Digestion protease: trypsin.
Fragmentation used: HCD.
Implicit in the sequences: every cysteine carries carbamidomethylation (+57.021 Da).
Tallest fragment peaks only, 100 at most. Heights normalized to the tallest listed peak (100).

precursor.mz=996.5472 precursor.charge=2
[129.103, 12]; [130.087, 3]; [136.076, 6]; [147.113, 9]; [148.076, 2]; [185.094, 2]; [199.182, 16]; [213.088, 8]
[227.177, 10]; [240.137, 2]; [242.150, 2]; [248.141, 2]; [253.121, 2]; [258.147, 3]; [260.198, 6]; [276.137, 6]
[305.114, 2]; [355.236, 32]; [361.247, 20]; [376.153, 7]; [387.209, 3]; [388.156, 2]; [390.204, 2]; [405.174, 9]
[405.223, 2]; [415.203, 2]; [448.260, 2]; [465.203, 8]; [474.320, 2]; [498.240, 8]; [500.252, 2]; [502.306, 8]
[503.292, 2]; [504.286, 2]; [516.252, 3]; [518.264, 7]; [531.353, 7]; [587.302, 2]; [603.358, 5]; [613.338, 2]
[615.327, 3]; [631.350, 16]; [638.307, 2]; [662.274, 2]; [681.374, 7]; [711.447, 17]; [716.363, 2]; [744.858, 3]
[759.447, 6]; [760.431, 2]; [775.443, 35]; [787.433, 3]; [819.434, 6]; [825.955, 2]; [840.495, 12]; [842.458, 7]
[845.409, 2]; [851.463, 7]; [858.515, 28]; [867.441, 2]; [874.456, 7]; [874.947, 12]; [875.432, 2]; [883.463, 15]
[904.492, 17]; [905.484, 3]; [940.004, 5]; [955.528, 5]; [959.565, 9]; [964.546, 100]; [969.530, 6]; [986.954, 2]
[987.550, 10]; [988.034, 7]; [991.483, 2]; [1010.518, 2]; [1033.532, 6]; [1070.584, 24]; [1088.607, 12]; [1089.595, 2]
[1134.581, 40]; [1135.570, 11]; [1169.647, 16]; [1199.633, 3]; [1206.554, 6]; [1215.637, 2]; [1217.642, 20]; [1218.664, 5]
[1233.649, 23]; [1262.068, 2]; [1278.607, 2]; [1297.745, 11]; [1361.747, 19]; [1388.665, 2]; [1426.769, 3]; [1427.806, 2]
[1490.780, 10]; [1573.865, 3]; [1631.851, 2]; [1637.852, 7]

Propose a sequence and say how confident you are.
#1 LIQFEKVTEEPM[+15.9949]GITLK: very high

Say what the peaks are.
129.103 y1-H2O, 130.087 y1-NH3, 147.113 y1, 199.182 a2, 227.177 b2, 240.137 EK-H2O internal, 242.150 IQ internal, 248.141 QF-CO internal, 258.147 EK internal, 260.198 y2, 276.137 QF internal, 355.236 b3, 361.247 y3, 415.203 PM[+15.9949]GI internal, 502.306 b4, 504.286 FEKV internal, 516.252 PM[+15.9949]GIT internal, 518.264 IQFE internal, 531.353 y5, 603.358 a5, 613.338 b5-H2O, 631.350 b5, 681.374 y12++, 711.447 y7-CH4SO, 759.447 b6, 775.443 y7, 787.433 y14-CH4SO++, 819.434 y14++, 840.495 b7-H2O, 851.463 y15-CH4SO++, 858.515 b7, 874.456 y15-H2O++, 874.947 y15-NH3++, 883.463 y15++, 904.492 y8, 940.004 y16++, 959.565 b8, 964.546 p-CH4SO++, 969.530 y9-CH4SO, 987.550 p-H2O++, 988.034 p-NH3++, 1033.532 y9, 1070.584 y10-CH4SO, 1088.607 b9, 1134.581 y10, 1169.647 y11-CH4SO, 1199.633 b10-H2O, 1215.637 y11-H2O, 1217.642 b10, 1233.649 y11, 1297.745 y12-CH4SO, 1361.747 y12, 1490.780 y13, 1573.865 y14-CH4SO, 1631.851 b14, 1637.852 y14